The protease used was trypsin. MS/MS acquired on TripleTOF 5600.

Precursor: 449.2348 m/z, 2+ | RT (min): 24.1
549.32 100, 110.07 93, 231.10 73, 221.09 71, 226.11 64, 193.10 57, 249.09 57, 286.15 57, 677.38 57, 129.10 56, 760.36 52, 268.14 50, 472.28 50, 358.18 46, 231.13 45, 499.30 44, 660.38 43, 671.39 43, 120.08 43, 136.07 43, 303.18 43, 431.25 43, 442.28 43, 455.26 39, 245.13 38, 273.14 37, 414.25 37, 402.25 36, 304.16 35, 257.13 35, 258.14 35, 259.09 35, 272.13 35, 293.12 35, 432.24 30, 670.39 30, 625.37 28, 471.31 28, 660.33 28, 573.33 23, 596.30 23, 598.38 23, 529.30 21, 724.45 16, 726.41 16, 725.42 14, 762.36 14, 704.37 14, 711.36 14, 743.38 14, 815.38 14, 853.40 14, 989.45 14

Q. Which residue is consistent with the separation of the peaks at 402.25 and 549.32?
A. Observed difference: 147.07. Matching residue: phenylalanine (F). Residue mass: 147.07.

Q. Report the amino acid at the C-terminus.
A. It is arginine (R).

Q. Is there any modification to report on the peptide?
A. No, none to report.

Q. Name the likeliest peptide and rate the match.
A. {"GYQFVQR": 0.98}

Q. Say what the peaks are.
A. y_4+ (549.32); b_2+ (221.09); a_2+ (193.10); y_2-NH3+ (286.15); y_5+ (677.38); Imm-F (120.08); Imm-Y (136.07); y_2+ (303.18); y_3+ (402.25)

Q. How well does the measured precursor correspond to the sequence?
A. The calculated m/z equals 449.2325; accordingly, the error equals +5.1 ppm.

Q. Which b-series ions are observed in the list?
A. b2.

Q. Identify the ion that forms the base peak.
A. m/z 549.32 is due to y_4+, that is, the last 4 residues (FVQR), charge 1+.